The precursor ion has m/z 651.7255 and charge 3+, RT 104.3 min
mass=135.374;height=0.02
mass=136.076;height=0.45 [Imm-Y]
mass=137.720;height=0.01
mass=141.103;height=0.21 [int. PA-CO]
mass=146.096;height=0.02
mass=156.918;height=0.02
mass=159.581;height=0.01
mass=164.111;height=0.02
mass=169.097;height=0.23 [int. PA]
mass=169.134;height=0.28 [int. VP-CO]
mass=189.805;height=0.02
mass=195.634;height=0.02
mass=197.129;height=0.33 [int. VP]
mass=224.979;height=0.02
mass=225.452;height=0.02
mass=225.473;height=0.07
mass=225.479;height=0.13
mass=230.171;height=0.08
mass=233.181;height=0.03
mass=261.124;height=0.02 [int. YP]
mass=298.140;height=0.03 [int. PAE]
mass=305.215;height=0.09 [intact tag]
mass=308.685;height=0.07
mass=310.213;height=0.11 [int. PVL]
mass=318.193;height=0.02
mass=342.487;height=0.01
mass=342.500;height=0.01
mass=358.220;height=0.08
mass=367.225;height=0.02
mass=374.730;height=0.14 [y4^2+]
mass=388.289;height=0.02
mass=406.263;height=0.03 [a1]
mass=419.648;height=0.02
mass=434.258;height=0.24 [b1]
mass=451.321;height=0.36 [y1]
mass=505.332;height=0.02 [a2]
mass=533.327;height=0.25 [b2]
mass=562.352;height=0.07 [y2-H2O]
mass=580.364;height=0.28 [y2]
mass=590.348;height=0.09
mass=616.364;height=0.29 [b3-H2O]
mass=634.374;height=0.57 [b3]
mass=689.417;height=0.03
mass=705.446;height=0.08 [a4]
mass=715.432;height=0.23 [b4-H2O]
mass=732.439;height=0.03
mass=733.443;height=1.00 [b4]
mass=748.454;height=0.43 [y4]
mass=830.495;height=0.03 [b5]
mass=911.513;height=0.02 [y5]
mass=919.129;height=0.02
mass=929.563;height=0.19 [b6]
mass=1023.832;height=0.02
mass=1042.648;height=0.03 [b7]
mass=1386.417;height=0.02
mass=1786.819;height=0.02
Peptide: (+304.21)-EVTVPVLYPAEK(+304.21)
Probability: 99%
Competing matches: none found
Modifications: a TMTpro tag on the N-terminus and a TMTpro tag on K12
Formula: C79[13C]14H151N15[15N]4O25
Monoisotopic mass: 1952.1480 Da
Explained intensity: 86%
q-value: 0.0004
Order not fixed by the main ion series: P9-A10

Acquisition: Sample: Rattus norvegicus. Conditions of this sample: material: whole brain. Enzymatic digestion was performed using trypsin. Instrument and fragmentation method: Orbitrap Fusion, HCD.